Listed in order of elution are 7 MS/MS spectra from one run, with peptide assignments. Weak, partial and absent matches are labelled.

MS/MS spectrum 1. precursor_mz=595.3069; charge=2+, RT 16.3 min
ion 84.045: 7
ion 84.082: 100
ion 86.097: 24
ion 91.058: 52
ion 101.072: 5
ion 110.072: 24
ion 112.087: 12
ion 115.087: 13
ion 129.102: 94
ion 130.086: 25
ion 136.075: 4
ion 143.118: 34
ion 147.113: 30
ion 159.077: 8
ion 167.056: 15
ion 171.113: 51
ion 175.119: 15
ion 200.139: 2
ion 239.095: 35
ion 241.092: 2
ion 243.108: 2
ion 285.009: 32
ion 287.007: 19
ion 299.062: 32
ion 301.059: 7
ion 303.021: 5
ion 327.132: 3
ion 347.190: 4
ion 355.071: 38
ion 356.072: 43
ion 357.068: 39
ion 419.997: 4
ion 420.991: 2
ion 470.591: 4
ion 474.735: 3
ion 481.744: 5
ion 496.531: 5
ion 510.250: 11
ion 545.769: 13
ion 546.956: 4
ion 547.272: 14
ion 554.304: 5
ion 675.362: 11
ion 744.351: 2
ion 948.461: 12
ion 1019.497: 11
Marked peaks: y1 at 147.113, y3 at 347.190, y5 at 547.272, y6 at 675.362, y8 at 948.461, y8^2 at 474.735, y9 at 1019.497, y9^2 at 510.250, y10^2 at 545.769, b2 at 171.113, y1-H2O at 129.102, y1-NH3 at 130.086, a2 at 143.118, imm(E-H2O) at 84.045, imm(K-NH3) at 84.082
Proposed sequence: VAASE(+57.02)KAEAEK
Confidence: favoured
Not ruled out: none

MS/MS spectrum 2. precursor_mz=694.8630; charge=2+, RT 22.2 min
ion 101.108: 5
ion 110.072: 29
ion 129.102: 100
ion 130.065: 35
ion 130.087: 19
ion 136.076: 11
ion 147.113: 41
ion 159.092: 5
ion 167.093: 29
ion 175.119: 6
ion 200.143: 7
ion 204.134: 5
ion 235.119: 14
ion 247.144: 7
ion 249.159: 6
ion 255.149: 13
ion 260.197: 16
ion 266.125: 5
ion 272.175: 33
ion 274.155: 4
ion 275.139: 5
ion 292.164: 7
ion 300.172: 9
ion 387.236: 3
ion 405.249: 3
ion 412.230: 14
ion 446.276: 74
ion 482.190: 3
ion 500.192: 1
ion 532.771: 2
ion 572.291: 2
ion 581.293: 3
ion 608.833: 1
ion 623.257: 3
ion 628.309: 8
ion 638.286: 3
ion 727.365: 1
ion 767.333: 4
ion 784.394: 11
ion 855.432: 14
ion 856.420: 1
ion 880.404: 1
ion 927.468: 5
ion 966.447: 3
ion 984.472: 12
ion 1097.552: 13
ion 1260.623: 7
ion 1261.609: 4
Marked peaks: y1 at 147.113, y3 at 412.230, y5 at 628.309, y7 at 784.394, y8 at 855.432, y9 at 984.472, y10 at 1097.552, y11 at 1260.623, b2 at 292.164, b3 at 405.249, y1-H2O at 129.102, y1-NH3 at 130.087, b2-H2O at 274.155, b2-NH3 at 275.139, b3-H2O at 387.236, a1 at 101.108, imm(H) at 110.072, imm(Y) at 136.076
Proposed sequence: KYIEAGVSEH(+57.02)AK
Confidence: favoured
Not ruled out: KYIEAGVSEHAK(+57.02), outside chance

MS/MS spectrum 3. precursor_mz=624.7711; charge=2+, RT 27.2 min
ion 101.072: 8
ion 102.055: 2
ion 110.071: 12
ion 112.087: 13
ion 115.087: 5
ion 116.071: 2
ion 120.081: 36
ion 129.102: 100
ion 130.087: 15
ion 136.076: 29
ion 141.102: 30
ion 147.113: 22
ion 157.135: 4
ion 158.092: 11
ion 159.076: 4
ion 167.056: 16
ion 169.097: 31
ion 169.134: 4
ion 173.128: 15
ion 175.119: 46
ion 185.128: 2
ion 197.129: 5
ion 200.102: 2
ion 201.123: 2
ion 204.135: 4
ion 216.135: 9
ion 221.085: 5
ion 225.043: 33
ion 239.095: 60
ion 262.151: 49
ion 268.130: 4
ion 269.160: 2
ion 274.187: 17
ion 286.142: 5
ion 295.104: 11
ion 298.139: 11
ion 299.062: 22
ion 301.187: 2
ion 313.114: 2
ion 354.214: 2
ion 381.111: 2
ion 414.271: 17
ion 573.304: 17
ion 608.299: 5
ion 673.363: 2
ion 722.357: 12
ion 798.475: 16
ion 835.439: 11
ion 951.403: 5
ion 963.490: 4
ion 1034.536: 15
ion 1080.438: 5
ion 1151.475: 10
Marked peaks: y1 at 175.119, y2 at 262.151, y5 at 573.304, y8 at 951.403, y9 at 1080.438, y10 at 1151.475, b2 at 169.097, b3 at 298.139, y1-NH3 at 158.092, a2 at 141.102, imm(E) at 102.055, imm(R-NH3) at 112.087
Proposed sequence: PAESC(+57.02)MPVDSR
Confidence: secure
Not ruled out: none
Order taken from the database: S4-M6, P7-D9

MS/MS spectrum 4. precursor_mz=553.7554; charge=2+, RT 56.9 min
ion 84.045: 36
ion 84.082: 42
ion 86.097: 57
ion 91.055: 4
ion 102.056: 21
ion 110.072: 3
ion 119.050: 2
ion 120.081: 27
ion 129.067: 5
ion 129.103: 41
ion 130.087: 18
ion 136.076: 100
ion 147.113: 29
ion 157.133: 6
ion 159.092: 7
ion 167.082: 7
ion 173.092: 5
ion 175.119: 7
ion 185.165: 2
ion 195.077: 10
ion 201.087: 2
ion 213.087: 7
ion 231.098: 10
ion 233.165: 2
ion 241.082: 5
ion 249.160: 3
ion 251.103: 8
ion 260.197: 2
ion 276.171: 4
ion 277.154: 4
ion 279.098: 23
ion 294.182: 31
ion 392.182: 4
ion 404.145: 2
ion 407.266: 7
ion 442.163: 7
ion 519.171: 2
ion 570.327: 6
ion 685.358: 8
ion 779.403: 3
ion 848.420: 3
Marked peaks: y1 at 147.113, y2 at 294.182, y3 at 407.266, y4 at 570.327, y5 at 685.358, y6 at 848.420, y1-H2O at 129.103, y1-NH3 at 130.087, y2-H2O at 276.171, y2-NH3 at 277.154, b2-H2O at 241.082, b3-H2O at 404.145, b4-H2O at 519.171, a1 at 102.056, a2 at 231.098, int(YD-CO) at 251.103, int(YD) at 279.098, int(DYL) at 392.182, int(YDY) at 442.163, imm(E-H2O) at 84.045, imm(K-NH3) at 84.082, imm(L/I) at 86.097, imm(F) at 120.081, imm(Y) at 136.076
Proposed sequence: EEYDYLFK
Confidence: secure
Not ruled out: none
Order taken from the database: none

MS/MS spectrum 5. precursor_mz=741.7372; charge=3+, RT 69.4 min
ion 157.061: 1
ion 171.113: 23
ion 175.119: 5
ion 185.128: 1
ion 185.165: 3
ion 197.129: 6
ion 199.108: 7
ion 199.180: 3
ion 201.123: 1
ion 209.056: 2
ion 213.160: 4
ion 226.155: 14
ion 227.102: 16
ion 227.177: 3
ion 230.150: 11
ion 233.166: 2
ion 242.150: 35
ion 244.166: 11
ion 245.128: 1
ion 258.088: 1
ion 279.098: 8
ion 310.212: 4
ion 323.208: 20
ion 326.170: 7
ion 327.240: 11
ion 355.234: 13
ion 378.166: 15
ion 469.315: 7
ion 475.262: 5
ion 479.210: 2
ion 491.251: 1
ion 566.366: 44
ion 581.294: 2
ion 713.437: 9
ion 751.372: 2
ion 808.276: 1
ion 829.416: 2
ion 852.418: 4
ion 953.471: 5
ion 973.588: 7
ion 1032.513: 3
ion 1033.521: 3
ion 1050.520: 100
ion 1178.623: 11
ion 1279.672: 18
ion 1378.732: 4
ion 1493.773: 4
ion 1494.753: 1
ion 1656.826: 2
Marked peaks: y1 at 175.119, y4 at 475.262, y6 at 751.372, y7 at 852.418, y8 at 953.471, y9 at 1050.520, y10 at 1178.623, y11 at 1279.672, y12 at 1378.732, y13 at 1493.773, y14 at 1656.826, b2 at 171.113, b3 at 242.150, b4 at 355.234, y2-NH3 at 245.128, y9-H2O at 1032.513, y10-NH3^2 at 581.294, a4 at 327.240, int(AL) at 185.128, int(LV-CO) at 185.165, int(PT) at 199.108, int(LL-CO) at 199.180, int(VT) at 201.123, int(LV) at 213.160, int(KP) at 226.155, int(LL) at 227.177, int(TK) at 230.150, int(YD) at 279.098, int(VYD) at 378.166, int(YDVT) at 479.210, int(LVYD) at 491.251, y9-H2O isotope at 1033.521
Proposed sequence: LGALLVYDVTKPTTFENVSR
Confidence: secure
Not ruled out: none
Order taken from the database: L1-G2, L5-V6, F15-E16, N17-S19

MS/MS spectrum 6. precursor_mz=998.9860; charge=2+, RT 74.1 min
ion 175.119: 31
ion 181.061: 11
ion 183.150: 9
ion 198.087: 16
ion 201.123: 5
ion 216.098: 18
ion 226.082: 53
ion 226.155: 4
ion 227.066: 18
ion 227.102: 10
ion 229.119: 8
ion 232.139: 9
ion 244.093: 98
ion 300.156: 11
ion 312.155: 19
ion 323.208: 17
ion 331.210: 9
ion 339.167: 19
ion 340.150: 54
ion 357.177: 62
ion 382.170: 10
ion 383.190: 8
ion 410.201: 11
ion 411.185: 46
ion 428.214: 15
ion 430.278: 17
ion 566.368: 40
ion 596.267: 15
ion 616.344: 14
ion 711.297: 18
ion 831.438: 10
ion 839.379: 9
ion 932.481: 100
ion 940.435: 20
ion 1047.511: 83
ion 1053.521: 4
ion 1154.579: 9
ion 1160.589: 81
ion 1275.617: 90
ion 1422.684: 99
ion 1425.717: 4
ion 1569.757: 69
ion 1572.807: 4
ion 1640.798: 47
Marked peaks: y1 at 175.119, y2 at 232.139, y3 at 331.210, y4 at 430.278, y6 at 616.344, y8 at 831.438, y9 at 932.481, y10 at 1047.511, y11 at 1160.589, y12 at 1275.617, y13 at 1422.684, y14 at 1569.757, y15 at 1640.798, b2 at 244.093, b3 at 357.177, b4 at 428.214, b2-H2O at 226.082, b2-NH3 at 227.066, b3-H2O at 339.167, b3-NH3 at 340.150, b4-H2O at 410.201, b4-NH3 at 411.185, a2 at 216.098, int(DI-CO) at 201.123, int(DI) at 229.119, int(DIA) at 300.156
Proposed sequence: QDIAFFDIDTNTGEVVGR
Confidence: secure
Not ruled out: none
Order taken from the database: Q1-D2, N11-T12, G13-E14

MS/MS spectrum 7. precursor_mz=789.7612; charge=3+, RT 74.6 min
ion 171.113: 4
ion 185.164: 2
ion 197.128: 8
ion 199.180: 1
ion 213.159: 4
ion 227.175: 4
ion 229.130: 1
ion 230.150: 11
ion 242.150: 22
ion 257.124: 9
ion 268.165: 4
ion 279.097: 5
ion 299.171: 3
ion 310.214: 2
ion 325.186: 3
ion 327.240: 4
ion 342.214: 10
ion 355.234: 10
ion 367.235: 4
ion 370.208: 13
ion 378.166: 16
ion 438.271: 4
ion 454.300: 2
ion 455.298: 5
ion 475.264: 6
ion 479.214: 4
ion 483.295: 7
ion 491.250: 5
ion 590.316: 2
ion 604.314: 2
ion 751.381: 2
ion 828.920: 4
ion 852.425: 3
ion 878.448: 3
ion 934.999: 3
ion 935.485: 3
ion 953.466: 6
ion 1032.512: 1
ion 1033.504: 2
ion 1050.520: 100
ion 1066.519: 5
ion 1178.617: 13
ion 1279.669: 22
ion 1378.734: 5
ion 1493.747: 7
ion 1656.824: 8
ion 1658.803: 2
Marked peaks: none
Proposed sequence: none found

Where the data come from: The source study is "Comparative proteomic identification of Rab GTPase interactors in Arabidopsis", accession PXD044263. Sample species: Arabidopsis thaliana. Liquid-grown seedling roots treated with NAA; DTSSP crosslinking, microsome solubilisation in CHAPS, anti-GFP magnetic bead co-IP; short SDS-PAGE, in-gel trypsin digestion; C18 nanoLC 60 min gradient, Q Exactive HF, top-12 HCD. Experimental condition: strain: Col-0; material: roots; treatment: naphthyl acetic acid; dose: 5 µM; time: 3 days after treatment (17 days growth); medium: 0.3x Murashige and Skoog, 1% sucrose, liquid; extract: anti-GFP co-immunoprecipitation of crosslinked microsomes. Proteolytic enzyme: trypsin.